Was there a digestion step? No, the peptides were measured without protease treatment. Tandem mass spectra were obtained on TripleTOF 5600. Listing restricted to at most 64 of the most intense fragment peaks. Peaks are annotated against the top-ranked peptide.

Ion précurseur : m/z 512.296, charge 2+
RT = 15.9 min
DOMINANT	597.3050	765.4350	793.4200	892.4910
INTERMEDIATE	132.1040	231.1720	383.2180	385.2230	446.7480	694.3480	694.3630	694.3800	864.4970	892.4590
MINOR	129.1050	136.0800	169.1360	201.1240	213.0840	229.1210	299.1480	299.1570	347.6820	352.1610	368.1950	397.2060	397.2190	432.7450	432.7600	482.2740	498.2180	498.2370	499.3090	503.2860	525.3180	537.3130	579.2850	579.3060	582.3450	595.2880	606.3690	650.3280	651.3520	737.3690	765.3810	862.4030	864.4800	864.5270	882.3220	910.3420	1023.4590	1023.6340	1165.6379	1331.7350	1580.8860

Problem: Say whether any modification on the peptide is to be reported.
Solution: No, none.

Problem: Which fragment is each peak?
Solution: 132.1040 y1 +L | 231.1720 y2 +V | 229.1210 b2 +VE | 385.2230 b3 +R | 482.2740 b4 +P | 597.3050 b5 +D | 299.1570 b5²⁺ | 694.3480 b6 +P | 347.6820 b6²⁺ | 793.4200 b7 +V | 397.2190 b7²⁺ | 892.4910 b8 +V | 446.7480 b8²⁺ | 368.1950 b3-NH3 | 579.2850 b5-H2O | 201.1240 a2 | 765.4350 a7 | 864.4970 a8 | 503.2860 prec-H2O²⁺ | 498.2370 int(ERPD)

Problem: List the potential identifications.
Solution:
- VERPDPVVL	99%